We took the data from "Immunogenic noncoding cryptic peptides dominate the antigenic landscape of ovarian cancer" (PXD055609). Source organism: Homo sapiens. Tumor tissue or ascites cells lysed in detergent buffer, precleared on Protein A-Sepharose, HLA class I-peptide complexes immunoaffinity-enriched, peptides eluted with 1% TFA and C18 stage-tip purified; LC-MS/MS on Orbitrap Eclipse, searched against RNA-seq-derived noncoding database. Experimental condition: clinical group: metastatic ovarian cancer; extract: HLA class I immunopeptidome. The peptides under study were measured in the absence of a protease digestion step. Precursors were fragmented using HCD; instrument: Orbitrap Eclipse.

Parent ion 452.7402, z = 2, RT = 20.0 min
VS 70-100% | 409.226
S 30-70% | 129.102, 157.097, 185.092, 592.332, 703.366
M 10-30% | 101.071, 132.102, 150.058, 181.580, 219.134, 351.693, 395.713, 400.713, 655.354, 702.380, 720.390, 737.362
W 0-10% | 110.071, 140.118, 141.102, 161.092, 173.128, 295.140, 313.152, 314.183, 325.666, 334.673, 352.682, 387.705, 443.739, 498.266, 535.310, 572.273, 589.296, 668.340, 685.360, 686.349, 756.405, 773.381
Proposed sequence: SPQGKSTSL
Probability correct: 99%
Other contenders: none
Modified residues: none
Elemental formula: C37H65N11O15
Monoisotopic mass: 903.4662 Da
Error: -0.3 ppm
Share of listed intensity explained: 70%
Cleavages seen: 7 of 8
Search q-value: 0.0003
Protein match: Nucleoporin NUP188 (NUP188, Q5SRE5)
Protein positions: 1717-1725
Species: Homo sapiens
Interpreted peaks:
m/z 132.102: y1
m/z 219.134: y2
m/z 535.310: y5
m/z 592.332: y6
m/z 720.390: y7
m/z 409.226: y8^2+
m/z 185.092: b2
m/z 313.152: b3
m/z 498.266: b5
m/z 686.349: b7
m/z 773.381: b8
m/z 702.380: y7-18
m/z 703.366: y7-17
m/z 351.693: y7-18^2+
m/z 400.713: y8-17^2+
m/z 295.140: b3-18
m/z 668.340: b7-18
m/z 334.673: b7-18^2+
m/z 157.097: a2
m/z 443.739: prec-18^2+
m/z 314.183: internal-QGK
m/z 101.071: Imm-Q